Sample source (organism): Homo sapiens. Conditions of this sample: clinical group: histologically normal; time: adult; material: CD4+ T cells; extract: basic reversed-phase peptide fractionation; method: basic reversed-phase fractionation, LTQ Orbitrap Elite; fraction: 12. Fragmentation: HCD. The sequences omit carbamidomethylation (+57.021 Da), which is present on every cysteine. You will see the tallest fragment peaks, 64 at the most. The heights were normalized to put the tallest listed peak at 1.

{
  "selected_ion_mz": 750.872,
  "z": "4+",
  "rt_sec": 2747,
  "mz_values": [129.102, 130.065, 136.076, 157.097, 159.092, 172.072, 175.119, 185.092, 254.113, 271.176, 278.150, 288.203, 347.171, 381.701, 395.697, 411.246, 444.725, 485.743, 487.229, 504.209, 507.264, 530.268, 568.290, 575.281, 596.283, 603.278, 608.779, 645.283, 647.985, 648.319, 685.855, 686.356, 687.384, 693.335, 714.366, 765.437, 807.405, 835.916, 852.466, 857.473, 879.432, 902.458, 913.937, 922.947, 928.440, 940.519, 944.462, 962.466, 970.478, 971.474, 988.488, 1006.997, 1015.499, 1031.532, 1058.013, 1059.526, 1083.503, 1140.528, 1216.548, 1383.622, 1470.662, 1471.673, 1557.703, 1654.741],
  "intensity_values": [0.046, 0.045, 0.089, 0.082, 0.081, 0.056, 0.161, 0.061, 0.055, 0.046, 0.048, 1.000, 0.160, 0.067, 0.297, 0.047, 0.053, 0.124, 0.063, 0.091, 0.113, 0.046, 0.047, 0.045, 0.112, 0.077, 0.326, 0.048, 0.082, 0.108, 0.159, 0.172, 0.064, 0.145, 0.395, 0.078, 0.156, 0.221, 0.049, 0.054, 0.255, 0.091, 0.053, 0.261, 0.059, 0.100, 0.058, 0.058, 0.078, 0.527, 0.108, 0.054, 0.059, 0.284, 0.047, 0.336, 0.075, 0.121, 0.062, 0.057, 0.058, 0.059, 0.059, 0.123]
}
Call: FYREPPPTAPSSGWGPAGSRPESSVDLR
Assignment confidence: high
Could also be: none
Mods: none
Source protein: Rho GTPase-activating protein 9 (ARHGAP9, Q9BRR9)
Location: 359-386
Residues the ladder does not order: F1-E4, P7-T8, P16-G18, S19-R20, P21-D26
Assigned peaks:
m/z 175.12: y1
m/z 288.20: y2
m/z 902.46: y8
m/z 685.86: y13++
m/z 714.37: y14++
m/z 807.41: y15++
m/z 835.92: y16++
m/z 879.43: y17++
m/z 922.95: y18++
m/z 971.47: y19++
m/z 647.99: y19+++
m/z 1007.00: y20++
m/z 596.28: b4
m/z 693.34: b5
m/z 347.17: b5++
m/z 395.70: b6++
m/z 988.49: b8
m/z 1059.53: b9
m/z 530.27: b9++
m/z 928.44: b18++
m/z 271.18: y2-NH3
m/z 913.94: y18-H2O++
m/z 962.47: y19-H2O++
m/z 970.48: b8-H2O
m/z 485.74: b8-H2O++
m/z 568.29: a4
m/z 1031.53: a9
m/z 157.10: PS-CO internal
m/z 185.09: PS internal
m/z 136.08: imm(Y)
m/z 159.09: imm(W)
m/z 648.32: y19+++ isotope
m/z 686.36: y13++ isotope